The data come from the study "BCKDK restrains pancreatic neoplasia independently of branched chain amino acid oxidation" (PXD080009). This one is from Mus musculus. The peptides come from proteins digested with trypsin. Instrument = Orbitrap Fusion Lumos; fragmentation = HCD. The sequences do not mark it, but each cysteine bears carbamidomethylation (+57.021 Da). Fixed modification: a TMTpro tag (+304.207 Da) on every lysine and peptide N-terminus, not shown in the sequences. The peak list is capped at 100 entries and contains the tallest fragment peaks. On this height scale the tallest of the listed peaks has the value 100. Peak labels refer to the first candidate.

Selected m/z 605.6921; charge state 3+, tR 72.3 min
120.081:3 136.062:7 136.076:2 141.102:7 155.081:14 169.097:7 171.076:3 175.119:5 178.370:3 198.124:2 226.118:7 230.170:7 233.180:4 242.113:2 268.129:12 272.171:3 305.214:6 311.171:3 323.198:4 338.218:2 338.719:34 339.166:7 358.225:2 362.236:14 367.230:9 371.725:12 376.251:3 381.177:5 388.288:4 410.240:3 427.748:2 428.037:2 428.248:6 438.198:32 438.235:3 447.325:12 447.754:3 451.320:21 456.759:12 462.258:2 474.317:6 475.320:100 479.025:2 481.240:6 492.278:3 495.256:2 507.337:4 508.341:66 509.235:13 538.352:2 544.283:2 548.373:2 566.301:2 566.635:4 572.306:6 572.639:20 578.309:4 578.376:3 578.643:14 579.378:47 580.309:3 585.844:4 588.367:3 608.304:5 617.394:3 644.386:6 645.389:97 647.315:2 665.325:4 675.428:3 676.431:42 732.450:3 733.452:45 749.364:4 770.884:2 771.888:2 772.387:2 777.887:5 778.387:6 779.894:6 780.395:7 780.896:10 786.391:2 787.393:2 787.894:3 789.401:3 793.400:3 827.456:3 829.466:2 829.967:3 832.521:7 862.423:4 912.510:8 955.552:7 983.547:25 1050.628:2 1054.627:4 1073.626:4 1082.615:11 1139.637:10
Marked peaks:
mz,ion
451.320,y1+
508.341,y2+
579.378,y3+
676.431,y4+
338.719,y4++
733.452,y5+
367.230,y5++
832.521,y6+
1073.626,y9+
585.844,y10++
362.236,b1+
475.320,b2+
588.367,b3+
645.389,b4+
912.510,b7+
983.547,b8+
1082.615,b9+
1139.637,b10+
447.325,a2+
617.394,a4+
955.552,a8+
1054.627,a9+
141.102,int(PA-CO)
155.081,int(GP)
169.097,int(PA)
171.076,int(P(+15.99)G)
226.118,int(GPA)
242.113,int(P(+15.99)GA)
268.129,int(P(+15.99)GP)
339.166,int(PP(+15.99)GA)
381.177,int(P(+15.99)GPP(+15.99))
438.198,int(P(+15.99)GPP(+15.99)G)
438.235,int(PP(+15.99)GAV)
495.256,int(PP(+15.99)GAVG)
509.235,int(P(+15.99)GPP(+15.99)GA)
305.214,intact tag
Possible sequences:
1) GLP(+15.99)GPP(+15.99)GAVGPAGK: 0.75